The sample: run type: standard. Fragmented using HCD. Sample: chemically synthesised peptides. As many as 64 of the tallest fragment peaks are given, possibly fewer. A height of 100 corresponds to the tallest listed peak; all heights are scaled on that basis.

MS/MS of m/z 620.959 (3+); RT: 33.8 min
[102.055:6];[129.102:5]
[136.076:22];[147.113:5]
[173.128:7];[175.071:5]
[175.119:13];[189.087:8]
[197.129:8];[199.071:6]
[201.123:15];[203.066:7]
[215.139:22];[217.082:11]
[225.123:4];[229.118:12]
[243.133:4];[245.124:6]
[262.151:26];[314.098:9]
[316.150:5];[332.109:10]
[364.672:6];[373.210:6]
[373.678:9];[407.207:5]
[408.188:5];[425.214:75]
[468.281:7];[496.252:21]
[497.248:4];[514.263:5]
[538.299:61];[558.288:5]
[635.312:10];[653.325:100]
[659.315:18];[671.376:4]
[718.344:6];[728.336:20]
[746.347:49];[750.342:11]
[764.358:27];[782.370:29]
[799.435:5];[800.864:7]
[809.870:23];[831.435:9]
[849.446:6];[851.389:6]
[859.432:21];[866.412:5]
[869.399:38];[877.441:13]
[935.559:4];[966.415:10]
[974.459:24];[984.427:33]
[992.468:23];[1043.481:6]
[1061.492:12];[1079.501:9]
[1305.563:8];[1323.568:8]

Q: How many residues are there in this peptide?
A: The peptide has 15 residues.

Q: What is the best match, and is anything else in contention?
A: ELDRYSLDSEDLYSR [0.99]

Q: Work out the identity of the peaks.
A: a1 (102.055); immonium Y (136.076); int SL-CO (173.128); int DS-CO (175.071); y1 (175.119); int SE-CO (189.087); int SE-H2O (199.071); int SL (201.123); int DS (203.066); a2 (215.139); int SE (217.082); b2-H2O (225.123); int LD (229.118); b2 (243.133); y2-NH3 (245.124); y2 (262.151); int DSE-H2O (314.098); int SLD (316.150); int DSE (332.109); b6-H2O(2+) (373.678); y3-H2O (407.207); y3-NH3 (408.188); y3 (425.214); b4-H2O (496.252); b4 (514.263); y4 (538.299); y5-H2O (635.312); y5 (653.325); b5-H2O (659.315); b6-H2O (746.347); b6 (764.358); y6 (782.370); y13-H2O(2+) (800.864); y13(2+) (809.870); a7 (849.446); y7-H2O (851.389); b7-H2O (859.432); y14(2+) (866.412); y7 (869.399); b7 (877.441); y8-H2O (966.415); b8-H2O (974.459); y8 (984.427); b8 (992.468); b9-H2O (1061.492); b9 (1079.501); b11-H2O (1305.563); b11 (1323.568)

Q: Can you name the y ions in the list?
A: y1, y2, y3, y4, y5, y6, y7, y8, y13 and y14.

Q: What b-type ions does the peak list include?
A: b2, b4, b6, b7, b8, b9 and b11.

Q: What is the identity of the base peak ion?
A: Identity of m/z 653.325: y5 - the last 5 residues (DLYSR), charge 1+.